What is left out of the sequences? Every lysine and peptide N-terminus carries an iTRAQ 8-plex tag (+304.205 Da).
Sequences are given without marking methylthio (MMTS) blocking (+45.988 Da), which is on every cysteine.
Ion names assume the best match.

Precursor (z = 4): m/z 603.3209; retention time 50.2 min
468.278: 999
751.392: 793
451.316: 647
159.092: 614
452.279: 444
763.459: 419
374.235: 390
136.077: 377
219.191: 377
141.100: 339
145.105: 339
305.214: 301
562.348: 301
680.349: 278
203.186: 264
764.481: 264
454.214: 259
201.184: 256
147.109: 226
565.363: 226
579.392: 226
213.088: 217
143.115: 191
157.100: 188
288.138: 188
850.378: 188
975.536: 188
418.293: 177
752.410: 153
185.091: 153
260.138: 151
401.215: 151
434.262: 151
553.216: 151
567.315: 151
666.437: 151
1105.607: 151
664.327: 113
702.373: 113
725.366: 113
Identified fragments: y1 at 451.316, y4 at 763.459, y6 at 975.536, b1 at 468.278, b3 at 680.349, b4 at 751.392, y2-NH3 at 562.348, internal PS at 185.091, internal PD at 213.088, internal TWL at 401.215, Y immonium at 136.077, W immonium at 159.092, tag ion at 305.214
Best candidate: YPDAVATWLNPDPSQK - 0.90
Mods: only the fixed ones | Calculated monoisotopic mass: 2409.2790 Da | Protein match: Osteopontin (SPP1, P10451) | Observed mass: 2409.254 Da | Order taken from the database: P2-D3, V5-N10, P11-D12, P13-Q15

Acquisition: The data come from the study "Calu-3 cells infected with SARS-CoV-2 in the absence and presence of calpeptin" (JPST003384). Sampled organism(s): Homo sapiens. Sample details: strain: Calu-3; material: cells. Protease: trypsin. Analysis was carried out on TripleTOF 5600.